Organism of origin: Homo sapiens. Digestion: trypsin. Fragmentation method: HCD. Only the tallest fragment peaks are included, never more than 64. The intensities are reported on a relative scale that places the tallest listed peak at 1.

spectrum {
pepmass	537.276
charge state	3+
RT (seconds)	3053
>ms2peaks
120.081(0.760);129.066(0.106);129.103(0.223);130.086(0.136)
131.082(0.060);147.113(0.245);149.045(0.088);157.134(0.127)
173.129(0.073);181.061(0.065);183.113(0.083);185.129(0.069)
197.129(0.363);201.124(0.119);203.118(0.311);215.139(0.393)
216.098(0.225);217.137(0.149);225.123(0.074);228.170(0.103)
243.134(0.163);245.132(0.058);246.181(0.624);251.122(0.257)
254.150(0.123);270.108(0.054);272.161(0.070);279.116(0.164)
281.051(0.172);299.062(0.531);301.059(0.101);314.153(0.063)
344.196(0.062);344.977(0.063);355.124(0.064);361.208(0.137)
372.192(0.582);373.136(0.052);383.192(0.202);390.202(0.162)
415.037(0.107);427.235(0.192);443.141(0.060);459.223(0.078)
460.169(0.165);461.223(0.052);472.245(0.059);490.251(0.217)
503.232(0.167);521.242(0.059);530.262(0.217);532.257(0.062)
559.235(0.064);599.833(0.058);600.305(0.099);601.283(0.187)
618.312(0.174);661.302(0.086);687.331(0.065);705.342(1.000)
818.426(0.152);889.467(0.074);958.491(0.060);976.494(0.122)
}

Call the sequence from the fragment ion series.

Precursor record: m/z 537.276 | charge 3+ | neutral mass 1608.806 Da.

Start at 19.018 (water plus a proton) and follow the y series from the C-terminus:
y1 147.113: +128.095 = K
y2 246.181: +99.068 = V
y3 361.208: +115.027 = D
y4 490.251: +129.043 = E
y5 618.312: +128.061 = Q
y6 705.342: +87.030 = S
y7 818.426: +113.084 = L/I
y8 889.467: +71.041 = A
y9 976.494: +87.027 = S
Last y ion to whole peptide (MH+): 633.32 = a gap of unknown composition

The b ions, taken from the N-terminus, build up from a proton (1.007):
b2 243.134: +242.127 = a mass that would fit E + L/I, or K + N
b3 390.202: +147.068 = F
b4 521.242: +131.040 = M

Given the precursor mass, the b ion at 521.242 and the y ion at 976.494 break bonds that are 113.08 apart: L/I

Together the steps give [gap 242.127]FMLSALSQEDVK, with each open stretch written as its mass. Leu and Ile weigh the same, so both are written L.

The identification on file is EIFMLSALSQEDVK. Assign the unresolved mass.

242.127: EI, 242.127 by calculation
The whole peptide comes to 1608.807 Da, against 1608.806 measured.

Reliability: 0.99
Fragment matches:
m/z 120.081: F immonium
m/z 129.103: y1-H2O
m/z 130.086: y1-NH3
m/z 147.113: y1
m/z 157.134: int AL-CO
m/z 173.129: int LS-CO
m/z 183.113: int LS-H2O
m/z 185.129: int AL
m/z 201.124: int LS
m/z 215.139: a2
m/z 216.098: int SQ
m/z 217.137: int ML-CO
m/z 225.123: b2-H2O
m/z 228.170: y2-H2O
m/z 243.134: b2
m/z 245.132: int ML
m/z 246.181: y2
m/z 251.122: int FM-CO
m/z 254.150: int LSA-H2O
m/z 272.161: int LSA
m/z 279.116: int FM
m/z 355.124: int QED-H2O
m/z 361.208: y3
m/z 372.192: b3-H2O
m/z 373.136: int QED
m/z 390.202: b3
m/z 460.169: int SQED
m/z 472.245: y4-H2O
m/z 490.251: y4
m/z 503.232: b4-H2O
m/z 521.242: b4
m/z 600.305: y5-H2O
m/z 601.283: y5-NH3
m/z 618.312: y5
m/z 687.331: y6-H2O
m/z 705.342: y6
m/z 818.426: y7
m/z 889.467: y8
m/z 958.491: y9-H2O
m/z 976.494: y9